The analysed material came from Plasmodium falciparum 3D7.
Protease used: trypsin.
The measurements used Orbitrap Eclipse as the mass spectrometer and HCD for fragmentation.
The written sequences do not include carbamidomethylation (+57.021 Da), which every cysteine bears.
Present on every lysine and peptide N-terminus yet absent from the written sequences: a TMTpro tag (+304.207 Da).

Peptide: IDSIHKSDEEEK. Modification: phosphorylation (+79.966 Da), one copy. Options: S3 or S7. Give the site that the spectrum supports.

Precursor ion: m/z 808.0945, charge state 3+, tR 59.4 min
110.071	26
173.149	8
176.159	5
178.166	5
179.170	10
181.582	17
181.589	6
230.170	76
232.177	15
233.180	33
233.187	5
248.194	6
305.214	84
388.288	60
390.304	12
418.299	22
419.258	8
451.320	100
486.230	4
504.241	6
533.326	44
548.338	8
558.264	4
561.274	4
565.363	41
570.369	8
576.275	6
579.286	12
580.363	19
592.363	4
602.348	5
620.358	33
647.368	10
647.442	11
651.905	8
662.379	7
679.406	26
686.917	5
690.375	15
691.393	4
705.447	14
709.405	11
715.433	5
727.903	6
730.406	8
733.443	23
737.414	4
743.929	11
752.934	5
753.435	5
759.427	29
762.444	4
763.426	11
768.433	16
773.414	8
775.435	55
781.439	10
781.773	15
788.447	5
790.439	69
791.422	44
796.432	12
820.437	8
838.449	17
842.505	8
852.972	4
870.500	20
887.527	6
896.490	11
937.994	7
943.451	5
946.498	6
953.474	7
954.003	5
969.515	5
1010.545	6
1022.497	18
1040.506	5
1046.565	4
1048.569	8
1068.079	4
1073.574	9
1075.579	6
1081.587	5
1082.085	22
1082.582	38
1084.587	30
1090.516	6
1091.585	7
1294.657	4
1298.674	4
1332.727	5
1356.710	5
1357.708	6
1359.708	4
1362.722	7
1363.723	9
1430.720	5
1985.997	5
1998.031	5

The evidence from b3 at 620.358, b4 at 733.443 and b5 at 870.500 fits S7 and not S3. The modification resides on S7; written in full, IDSIHKS(ph)DEEEK.

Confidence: high
Explained peaks: 110.07: H immonium, 305.21: tag ion, 390.30: a1, 418.30: b1, 451.32: y1, 533.33: b2, 580.36: y2, 592.36: a3, 602.35: b3-18, 620.36: b3, 651.91: b6(2+), 691.39: y3-18, 705.45: a4, 709.41: y3, 715.43: b4-18, 727.90: y7-98(2+), 733.44: b4, 743.93: b8-98(2+), 775.44: p-98(3+), 796.43: y8-98(2+), 820.44: y4-18, 838.45: y4, 842.51: a5, 852.97: y9-98(2+), 870.50: b5, 896.49: y10-98(2+), 953.47: y5, 954.00: y11-98(2+), 1022.50: y6-98